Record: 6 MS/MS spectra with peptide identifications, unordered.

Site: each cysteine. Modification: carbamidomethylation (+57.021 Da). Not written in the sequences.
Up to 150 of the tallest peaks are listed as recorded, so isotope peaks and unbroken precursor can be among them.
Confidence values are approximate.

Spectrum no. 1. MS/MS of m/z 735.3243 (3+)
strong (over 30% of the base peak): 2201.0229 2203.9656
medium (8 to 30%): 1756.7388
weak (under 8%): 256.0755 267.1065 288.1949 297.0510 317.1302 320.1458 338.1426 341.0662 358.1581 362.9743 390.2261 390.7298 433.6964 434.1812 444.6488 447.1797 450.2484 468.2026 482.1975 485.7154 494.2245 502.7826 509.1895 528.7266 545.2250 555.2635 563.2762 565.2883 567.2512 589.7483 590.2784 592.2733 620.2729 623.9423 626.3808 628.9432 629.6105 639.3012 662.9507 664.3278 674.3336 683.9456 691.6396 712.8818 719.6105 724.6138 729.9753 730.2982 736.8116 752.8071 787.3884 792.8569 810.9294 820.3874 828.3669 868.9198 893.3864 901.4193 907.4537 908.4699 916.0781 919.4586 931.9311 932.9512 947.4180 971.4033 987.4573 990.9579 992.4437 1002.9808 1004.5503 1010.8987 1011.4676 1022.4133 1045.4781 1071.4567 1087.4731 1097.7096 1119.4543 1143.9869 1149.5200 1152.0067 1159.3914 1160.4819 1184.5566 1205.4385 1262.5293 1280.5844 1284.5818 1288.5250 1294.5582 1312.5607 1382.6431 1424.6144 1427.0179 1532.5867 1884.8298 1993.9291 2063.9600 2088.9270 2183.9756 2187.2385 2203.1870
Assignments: 1756.7388 y14 | 2088.9270 y17 | 1288.5250 b11 | 1884.8298 y15 | 1294.5582 y10-NH3 | 787.3884 y6 | 792.8569 y12++ | 620.2729 b6 | 1022.4133 b9 | 592.2733 a6 | 1045.4781 y8 | 893.3864 b8
Leading candidate: DGFKGDLCEHEENPCQLR, 0.90
Modifications: only the fixed ones | Explained intensity: 11% | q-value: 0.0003 | Organism: Homo sapiens

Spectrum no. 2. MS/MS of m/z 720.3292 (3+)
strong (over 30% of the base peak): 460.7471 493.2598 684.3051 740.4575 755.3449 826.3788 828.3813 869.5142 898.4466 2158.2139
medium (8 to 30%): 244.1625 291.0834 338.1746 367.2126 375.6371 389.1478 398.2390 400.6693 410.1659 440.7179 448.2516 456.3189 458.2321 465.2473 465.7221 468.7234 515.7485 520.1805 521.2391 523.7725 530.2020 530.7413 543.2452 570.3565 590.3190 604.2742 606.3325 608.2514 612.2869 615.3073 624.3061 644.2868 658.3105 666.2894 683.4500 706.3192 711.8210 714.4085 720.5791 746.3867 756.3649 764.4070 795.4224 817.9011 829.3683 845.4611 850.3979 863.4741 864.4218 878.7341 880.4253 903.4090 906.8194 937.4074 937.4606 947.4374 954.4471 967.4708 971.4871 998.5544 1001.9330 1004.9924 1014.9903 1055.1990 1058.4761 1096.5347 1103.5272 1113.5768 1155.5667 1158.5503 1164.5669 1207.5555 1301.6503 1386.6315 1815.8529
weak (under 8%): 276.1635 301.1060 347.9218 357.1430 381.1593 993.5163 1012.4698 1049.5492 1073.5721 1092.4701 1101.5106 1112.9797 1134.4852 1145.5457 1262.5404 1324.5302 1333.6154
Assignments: 826.3788 y8 | 684.3051 b6 | 755.3449 y7 | 898.4466 b8 | 1058.4761 b9 | 1386.6315 b12-H2O | 658.3105 b11-H2O++ | 954.4471 y9 | 850.3979 y15-NH3++ | 937.4074 y9-NH3 | 521.2391 b9-NH3++ | 468.7234 y9-H2O++ | 666.2894 y6-H2O | 880.4253 b8-H2O | 440.7179 b8-H2O++ | 1101.5106 y10 | 1333.6154 b11
Leading candidate: SSMHLQLTCFQAASSTMMK, 0.90
Modifications: only the fixed ones | Explained intensity: 28% | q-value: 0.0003 | Organism: Homo sapiens

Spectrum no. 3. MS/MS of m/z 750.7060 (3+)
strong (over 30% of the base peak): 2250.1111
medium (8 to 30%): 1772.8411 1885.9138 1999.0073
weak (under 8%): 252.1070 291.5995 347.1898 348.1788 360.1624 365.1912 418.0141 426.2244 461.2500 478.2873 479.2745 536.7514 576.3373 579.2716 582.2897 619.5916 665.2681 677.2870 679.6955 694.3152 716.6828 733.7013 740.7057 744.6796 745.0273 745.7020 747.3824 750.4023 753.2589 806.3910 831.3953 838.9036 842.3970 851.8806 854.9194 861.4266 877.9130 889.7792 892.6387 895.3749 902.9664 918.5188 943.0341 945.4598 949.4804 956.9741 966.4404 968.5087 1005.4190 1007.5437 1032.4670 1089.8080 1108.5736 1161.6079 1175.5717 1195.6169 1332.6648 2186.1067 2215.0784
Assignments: 2250.1111 parent | 1772.8411 y16 | 1885.9138 y17 | 1999.0073 y18 | 365.1912 b3 | 252.1070 b2 | 347.1898 b3-H2O | 745.0273 parent-NH3+++ | 1332.6648 y12 | 478.2873 b4 | 461.2500 b4-NH3 | 877.9130 y16-H2O++ | 1195.6169 y11 | 694.3152 y6 | 677.2870 y6-NH3 | 665.2681 internal-PPMDHS | 1108.5736 y10
Leading candidate: NHILPPMDHSTISLQM[Oxidation]GTNK, 0.90
Modifications: oxidation on M16 | Explained intensity: 68% | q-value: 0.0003 | Organism: Homo sapiens

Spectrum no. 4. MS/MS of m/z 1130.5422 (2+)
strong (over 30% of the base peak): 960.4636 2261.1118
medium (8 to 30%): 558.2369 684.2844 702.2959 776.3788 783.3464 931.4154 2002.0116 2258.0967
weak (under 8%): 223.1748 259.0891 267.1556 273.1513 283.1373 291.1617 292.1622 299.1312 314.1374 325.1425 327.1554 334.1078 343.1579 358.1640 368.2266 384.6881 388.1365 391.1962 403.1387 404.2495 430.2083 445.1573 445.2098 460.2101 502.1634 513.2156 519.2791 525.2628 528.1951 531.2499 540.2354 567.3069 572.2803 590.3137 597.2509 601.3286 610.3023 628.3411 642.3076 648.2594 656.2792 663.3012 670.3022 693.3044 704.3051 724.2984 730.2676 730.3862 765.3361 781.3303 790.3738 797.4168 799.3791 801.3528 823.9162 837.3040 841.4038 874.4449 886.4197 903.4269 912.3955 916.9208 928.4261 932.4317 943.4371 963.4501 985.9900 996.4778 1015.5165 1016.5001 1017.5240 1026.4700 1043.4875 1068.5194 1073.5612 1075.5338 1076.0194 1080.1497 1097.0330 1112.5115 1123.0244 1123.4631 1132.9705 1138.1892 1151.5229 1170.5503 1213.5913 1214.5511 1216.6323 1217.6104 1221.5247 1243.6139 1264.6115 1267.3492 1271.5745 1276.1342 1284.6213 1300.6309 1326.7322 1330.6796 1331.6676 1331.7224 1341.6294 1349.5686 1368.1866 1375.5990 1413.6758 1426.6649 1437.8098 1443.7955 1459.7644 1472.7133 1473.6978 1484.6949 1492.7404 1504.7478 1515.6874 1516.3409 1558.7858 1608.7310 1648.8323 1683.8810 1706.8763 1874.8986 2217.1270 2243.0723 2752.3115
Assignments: 960.4636 y10 | 776.3788 y8 | 558.2369 b5 | 702.2959 b7 | 2002.0116 y21 | 684.2844 b7-H2O | 783.3464 b8-H2O | 590.3137 y6 | 519.2791 y5 | 1217.6104 y13 | 912.3955 b9-H2O | 445.1573 b4 | 943.4371 y10-NH3 | 801.3528 b8 | 540.2354 b5-H2O | 1112.5115 b11-H2O | 1300.6309 b13 | 1073.5612 y11 | 597.2509 b6-H2O | 1043.4875 b10 | 1330.6796 y14 | 404.2495 y4 | 291.1617 y3 | 388.1365 b3 | 273.1513 y3-H2O | 259.0891 b2 | 1484.6949 b15 | 1558.7858 y16
Leading candidate: EEEGLGSVELSGLPSGEADLSGK, 0.99
Modifications: none | Explained intensity: 33% | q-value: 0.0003 | Organism: Homo sapiens

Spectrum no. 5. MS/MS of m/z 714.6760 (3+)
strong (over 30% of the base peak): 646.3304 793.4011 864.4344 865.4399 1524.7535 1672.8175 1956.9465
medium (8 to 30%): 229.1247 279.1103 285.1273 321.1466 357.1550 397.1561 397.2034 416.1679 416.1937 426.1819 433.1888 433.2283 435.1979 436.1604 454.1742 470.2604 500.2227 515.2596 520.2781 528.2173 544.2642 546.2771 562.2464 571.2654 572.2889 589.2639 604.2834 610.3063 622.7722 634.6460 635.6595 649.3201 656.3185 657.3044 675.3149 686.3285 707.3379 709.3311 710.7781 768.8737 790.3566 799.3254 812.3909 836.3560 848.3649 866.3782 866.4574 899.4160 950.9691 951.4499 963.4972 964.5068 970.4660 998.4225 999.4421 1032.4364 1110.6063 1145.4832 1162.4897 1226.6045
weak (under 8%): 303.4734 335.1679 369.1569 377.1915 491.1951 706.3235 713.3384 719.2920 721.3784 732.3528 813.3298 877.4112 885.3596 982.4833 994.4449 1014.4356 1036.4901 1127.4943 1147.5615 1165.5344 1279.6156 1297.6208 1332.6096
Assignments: 1956.9465 y17 | 793.4011 y6 | 646.3304 y5 | 864.4344 y7 | 1524.7535 y13 | 604.2834 internal-PMFLD | 433.1888 internal-GPMF | 675.3149 internal-PMFLDA | 397.2034 y6++ | 1162.4897 b11-NH3 | 963.4972 y8 | 500.2227 internal-FTNH | 1032.4364 b10 | 454.1742 b5-NH3 | 899.4160 b9-H2O | 970.4660 y17-NH3++ | 1279.6156 y11-NH3 | 1014.4356 b10-H2O | 1332.6096 b13-NH3 | 706.3235 y12++
Leading candidate: GQGPMFLDADFVAFTNHFK, 0.90
Modifications: none | Explained intensity: 36% | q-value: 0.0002 | Organism: Homo sapiens

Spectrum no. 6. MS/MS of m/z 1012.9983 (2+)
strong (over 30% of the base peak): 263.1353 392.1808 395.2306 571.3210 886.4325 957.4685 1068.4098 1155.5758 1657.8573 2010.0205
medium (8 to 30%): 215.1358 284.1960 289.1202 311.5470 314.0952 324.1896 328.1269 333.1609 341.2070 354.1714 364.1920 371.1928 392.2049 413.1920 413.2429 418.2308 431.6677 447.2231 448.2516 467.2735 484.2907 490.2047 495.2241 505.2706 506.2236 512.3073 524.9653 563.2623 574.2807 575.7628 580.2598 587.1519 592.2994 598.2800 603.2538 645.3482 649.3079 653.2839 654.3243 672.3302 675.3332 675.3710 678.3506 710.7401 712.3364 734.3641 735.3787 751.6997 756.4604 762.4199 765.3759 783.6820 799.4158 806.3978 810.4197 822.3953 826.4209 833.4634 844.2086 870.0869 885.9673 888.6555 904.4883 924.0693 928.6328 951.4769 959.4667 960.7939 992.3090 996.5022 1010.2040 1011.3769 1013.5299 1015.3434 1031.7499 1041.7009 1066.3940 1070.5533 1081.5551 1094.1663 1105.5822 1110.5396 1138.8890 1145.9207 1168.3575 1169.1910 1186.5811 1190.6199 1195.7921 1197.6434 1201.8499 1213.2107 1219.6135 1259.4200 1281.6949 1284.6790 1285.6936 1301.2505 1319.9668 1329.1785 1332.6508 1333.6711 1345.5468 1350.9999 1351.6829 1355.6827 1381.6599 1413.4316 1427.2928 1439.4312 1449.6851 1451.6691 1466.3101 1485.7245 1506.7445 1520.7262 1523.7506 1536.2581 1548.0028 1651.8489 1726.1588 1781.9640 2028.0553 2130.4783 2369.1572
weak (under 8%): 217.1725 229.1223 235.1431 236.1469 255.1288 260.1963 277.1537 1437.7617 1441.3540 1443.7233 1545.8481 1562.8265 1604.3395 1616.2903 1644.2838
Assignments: 957.4685 y9 | 392.1808 b3 | 395.2306 y3 | 886.4325 y8 | 505.2706 b4 | 1070.5533 y10 | 1332.6508 y12 | 675.3332 b6-H2O | 592.2994 b5 | 1520.7262 y14 | 447.2231 internal-FDIA | 448.2516 y4-H2O | 277.1537 y2-NH3 | 235.1431 a2
Leading candidate: YVELSTFDIASDAFATFK, 0.99
Modifications: none | Explained intensity: 18% | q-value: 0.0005 | Organism: Homo sapiens

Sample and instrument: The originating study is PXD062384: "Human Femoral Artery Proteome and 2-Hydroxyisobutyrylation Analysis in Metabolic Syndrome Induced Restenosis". Derived from Homo sapiens. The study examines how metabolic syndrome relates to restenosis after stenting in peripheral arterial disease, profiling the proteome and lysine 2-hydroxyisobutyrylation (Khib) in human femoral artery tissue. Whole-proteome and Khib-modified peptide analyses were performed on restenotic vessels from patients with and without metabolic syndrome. Protease for the digest: trypsin. Data acquired on timsTOF Pro. Fragment peaks have been charge-reduced to 1+ wherever their charge could be determined.